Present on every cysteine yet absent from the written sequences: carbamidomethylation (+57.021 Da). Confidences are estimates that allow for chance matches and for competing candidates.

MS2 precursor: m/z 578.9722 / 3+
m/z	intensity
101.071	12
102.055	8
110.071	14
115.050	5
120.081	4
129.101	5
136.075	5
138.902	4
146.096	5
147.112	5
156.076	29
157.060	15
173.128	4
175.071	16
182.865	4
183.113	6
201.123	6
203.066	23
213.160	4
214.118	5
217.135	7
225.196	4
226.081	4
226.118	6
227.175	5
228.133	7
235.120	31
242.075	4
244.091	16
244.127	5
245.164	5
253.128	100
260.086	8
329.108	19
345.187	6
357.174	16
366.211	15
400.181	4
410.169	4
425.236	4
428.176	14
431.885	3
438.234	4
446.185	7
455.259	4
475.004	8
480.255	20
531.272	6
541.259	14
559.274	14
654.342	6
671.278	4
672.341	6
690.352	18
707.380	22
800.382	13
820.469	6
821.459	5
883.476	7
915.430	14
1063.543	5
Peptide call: SDGSVLLN[+0.9840]QLQVNLPH - 60%; else SDGSVLLNQ[+0.9840]LQVNLPH - 40%
Explained peaks for the first candidate: 101.07: immonium Q | 110.07: immonium H | 156.08: y1 | 175.07: a2 | 203.07: b2 | 213.16: internal-VL | 214.12: internal-VN | 226.12: internal-GSV-H2O | 227.18: internal-LL | 228.13: internal-QV | 235.12: y2-H2O | 242.08: b3-H2O | 244.09: internal-N[+0.9840]Q | 244.13: internal-GSV | 253.13: y2 | 260.09: b3 | 329.11: b4-H2O | 357.17: internal-LN[+0.9840]Q | 366.21: y3 | 428.18: b5-H2O | 446.19: b5 | 455.26: internal-LQVN | 480.26: y4 | 531.27: a6 | 541.26: b6-H2O | 559.27: b6 | 654.34: b7-H2O | 690.35: y6-NH3 | 707.38: y6 | 820.47: y7 | 915.43: b9 | 1063.54: y9

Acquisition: This one is from Homo sapiens. Experimental condition: fraction: 08. Method used for fragmentation: HCD.